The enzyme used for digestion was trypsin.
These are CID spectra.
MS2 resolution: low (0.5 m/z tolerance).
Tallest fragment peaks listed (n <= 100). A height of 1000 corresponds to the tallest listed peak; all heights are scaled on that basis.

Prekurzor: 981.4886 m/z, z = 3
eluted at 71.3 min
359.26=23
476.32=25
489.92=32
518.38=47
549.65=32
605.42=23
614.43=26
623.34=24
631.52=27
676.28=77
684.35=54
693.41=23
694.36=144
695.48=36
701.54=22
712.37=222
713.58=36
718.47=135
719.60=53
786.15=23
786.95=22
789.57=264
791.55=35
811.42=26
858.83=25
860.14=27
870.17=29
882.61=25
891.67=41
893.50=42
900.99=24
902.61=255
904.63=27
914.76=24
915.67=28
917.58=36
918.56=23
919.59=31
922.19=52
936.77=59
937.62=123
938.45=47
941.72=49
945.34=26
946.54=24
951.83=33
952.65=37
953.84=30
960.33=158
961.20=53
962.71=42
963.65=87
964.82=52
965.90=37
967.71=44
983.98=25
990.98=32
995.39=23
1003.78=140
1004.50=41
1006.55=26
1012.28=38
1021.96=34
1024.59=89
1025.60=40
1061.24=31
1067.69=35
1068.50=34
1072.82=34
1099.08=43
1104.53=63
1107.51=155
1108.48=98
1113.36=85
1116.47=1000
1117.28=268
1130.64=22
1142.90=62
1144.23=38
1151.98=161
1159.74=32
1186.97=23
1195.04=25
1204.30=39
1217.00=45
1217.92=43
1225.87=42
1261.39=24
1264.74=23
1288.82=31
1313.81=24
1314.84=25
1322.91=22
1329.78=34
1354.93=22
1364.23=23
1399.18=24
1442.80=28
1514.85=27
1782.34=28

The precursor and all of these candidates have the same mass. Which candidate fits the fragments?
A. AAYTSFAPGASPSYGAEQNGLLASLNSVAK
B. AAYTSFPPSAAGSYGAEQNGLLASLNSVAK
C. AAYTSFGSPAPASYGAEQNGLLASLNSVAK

Best fit: A
Matched b and y ions stand at 19 for A, 13 for B and 16 for C.

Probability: 0.99
Interpreted peaks: 518.38 is y5 | 631.52 is y6 +L | 718.47 is y7 +S | 789.57 is y8 +A | 902.61 is y9 +L | 1072.82 is y11 +GL | 1314.84 is y13 +QN | 1514.85 is y15 +AE | 960.33 is y19++ | 1003.78 is y20++ +S | 1067.69 is y22++ +GA | 1116.47 is y23++ +P | 1151.98 is y24++ +A | 712.37 is b7 | 937.62 is b10 +PGA | 1024.59 is b11 +S | 1113.36 is b23++ | 1313.81 is b27++ | 614.43 is y6-NH3 | 476.32 is b5-H2O | 623.34 is b6-H2O | 694.36 is b7-H2O | 1006.55 is b11-H2O | 1107.51 is y23-H2O++ or y23-NH3++ | 695.48 is b7-H2O isotope | 719.60 is y7 isotope | 938.45 is b10 isotope | 1025.60 is b11 isotope